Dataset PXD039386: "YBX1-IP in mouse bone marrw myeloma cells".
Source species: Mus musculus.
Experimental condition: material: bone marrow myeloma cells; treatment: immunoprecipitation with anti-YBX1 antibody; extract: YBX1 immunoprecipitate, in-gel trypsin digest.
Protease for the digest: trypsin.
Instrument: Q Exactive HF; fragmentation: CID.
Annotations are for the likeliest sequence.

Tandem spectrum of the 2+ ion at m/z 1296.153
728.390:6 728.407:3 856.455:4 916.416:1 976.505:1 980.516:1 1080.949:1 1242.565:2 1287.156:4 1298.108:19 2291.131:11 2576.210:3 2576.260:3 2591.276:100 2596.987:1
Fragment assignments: y(6) (728.390), y(7) (856.455), y(21) (2291.131), prec-H2O++ (1287.156), prec (2591.276)
Proposed sequence: NSVPADEGNSPLSPLAWQPLENQK (low)
Neutral mass: 2590.291 Da